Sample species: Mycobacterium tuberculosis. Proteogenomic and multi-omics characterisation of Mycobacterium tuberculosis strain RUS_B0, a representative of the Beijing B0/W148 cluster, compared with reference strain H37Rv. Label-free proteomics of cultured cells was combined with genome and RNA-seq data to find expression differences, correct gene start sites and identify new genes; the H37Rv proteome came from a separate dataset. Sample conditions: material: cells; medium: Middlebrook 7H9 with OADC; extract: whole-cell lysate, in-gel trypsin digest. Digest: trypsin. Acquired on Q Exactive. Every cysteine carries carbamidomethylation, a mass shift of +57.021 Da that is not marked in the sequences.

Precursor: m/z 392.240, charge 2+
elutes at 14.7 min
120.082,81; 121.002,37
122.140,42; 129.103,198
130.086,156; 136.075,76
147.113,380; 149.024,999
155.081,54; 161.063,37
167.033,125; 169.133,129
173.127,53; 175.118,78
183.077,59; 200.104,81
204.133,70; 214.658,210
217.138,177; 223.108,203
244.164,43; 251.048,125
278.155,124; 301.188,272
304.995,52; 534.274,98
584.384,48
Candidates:
1) AQAVIPGK, 99%
Mods: none; Molecular formula: C35H62N10O10; Monoisotopic mass: 782.4650 Da; Source protein: Putative phosphoribosyl transferase Rv0571c (Rv0571c, P9WHK1); Protein positions: 395-402; Species: Mycobacterium tuberculosis; Precursor neutral mass: 782.465 Da
Marked peaks: [(129.103, "y_1-H2O"), (130.086, "y_1-NH3"), (147.113, "y_1"), (183.077, "b_2-NH3"), (200.104, "b_2"), (204.133, "y_2"), (301.188, "y_3"), (584.384, "y_6")]